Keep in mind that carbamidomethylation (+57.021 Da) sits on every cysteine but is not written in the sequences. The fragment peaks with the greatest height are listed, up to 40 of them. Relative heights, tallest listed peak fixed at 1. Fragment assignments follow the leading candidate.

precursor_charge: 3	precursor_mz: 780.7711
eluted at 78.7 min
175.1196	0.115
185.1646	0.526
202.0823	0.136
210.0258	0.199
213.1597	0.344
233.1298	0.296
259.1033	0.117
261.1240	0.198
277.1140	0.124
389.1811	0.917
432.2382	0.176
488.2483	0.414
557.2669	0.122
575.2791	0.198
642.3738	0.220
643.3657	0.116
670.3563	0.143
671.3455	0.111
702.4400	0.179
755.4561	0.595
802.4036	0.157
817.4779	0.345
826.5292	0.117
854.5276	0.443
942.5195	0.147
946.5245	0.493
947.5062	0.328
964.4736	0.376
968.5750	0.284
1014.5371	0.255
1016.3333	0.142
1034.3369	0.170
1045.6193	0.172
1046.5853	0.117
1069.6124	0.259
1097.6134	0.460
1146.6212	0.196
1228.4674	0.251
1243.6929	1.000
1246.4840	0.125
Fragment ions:
y1: 175.1196
y7: 817.4779
y8: 946.5245
y11: 1243.6929
b3: 432.2382
b5: 642.3738
b6: 755.4561
b7: 854.5276
b8: 968.5750
b9: 1097.6134
a7: 826.5292
a9: 1069.6124
int(LV-CO): 185.1646
int(LV): 213.1597
Matches:
1) RFQPILVNEPTVEDTISILR | almost certain
Modified residues: none; Monoisotopic mass: 2339.2849 Da; Bonds covered: 9 of 19; Source protein: Clp ATPase C-terminal domain-containing protein (SMACR_05731, A0A8S8ZH05); Taxon: Sordaria macrospora; Order not fixed by the main ion series: R1-Q3, P4-I5, P10-V12, D14-L19

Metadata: The sample was sourced from Sordaria macrospora. Conditions of this sample: strain: R19027 (wild type); genotype: wild type; genome: PRJNA391581; material: mycelium; time: 7 days; medium: BMM liquid medium; method: trypsin digestion, pH 8. Digestion of the proteins employed trypsin.